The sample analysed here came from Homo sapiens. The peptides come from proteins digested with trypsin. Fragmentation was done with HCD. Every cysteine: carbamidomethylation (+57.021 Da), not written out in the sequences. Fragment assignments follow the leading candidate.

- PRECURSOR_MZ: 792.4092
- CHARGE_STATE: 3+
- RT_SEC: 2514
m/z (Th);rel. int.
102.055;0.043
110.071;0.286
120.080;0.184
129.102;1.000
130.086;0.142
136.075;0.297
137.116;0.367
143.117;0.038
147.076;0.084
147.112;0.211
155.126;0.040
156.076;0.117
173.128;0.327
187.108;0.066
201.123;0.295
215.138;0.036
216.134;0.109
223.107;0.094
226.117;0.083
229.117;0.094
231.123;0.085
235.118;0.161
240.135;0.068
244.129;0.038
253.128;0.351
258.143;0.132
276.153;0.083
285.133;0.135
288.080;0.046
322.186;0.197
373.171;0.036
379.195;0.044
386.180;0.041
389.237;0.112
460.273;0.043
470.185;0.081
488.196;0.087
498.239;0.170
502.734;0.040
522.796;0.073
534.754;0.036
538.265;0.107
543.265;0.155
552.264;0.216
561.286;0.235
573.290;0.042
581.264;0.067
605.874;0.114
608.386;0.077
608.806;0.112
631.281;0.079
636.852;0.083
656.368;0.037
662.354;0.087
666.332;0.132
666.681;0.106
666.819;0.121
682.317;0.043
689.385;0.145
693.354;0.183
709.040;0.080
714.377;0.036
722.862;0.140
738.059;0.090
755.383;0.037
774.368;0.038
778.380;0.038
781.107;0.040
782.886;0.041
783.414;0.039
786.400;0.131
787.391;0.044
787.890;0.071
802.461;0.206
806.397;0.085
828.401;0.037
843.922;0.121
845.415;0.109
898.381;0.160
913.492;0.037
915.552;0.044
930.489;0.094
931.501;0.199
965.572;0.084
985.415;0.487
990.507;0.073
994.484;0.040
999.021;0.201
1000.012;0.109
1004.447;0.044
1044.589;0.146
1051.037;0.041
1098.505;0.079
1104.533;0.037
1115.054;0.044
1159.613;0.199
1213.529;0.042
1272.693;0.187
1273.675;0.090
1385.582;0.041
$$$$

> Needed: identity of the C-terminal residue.
Residue: lysine (K).

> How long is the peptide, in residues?
20 residues long.

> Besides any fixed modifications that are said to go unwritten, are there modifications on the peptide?
No modifications to list.

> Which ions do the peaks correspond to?
102.055 imm E; 110.071 imm H; 129.102 y1-18; 130.086 y1-17; 136.075 imm Y; 147.112 y1; 223.107 a2; 258.143 y2-18; 276.153 y2; 379.195 b3; 389.237 y3; 498.239 b4-18; 502.734 b8^2; 522.796 y9^2; 543.265 b9-18^2; 552.264 b9^2; 561.286 y5; 608.806 b10^2; 631.281 b5; 636.852 y11^2; 689.385 y6; 709.040 y18^3; 722.862 b12^2; 738.059 y19^3; 778.380 b13-18^2; 786.400 precursor-18^3; 787.391 b13^2; 787.890 b13^2 isotope; 802.461 y7; 843.922 b14^2; 913.492 y8-18; 930.489 y16^2; 931.501 y8; 990.507 y17-17^2; 999.021 y17^2; 1004.447 b8; 1044.589 y9; 1115.054 b19^2; 1159.613 y10; 1272.693 y11

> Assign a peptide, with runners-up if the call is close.
#1 YSKHDMNKVLDLELKGDIEK, very high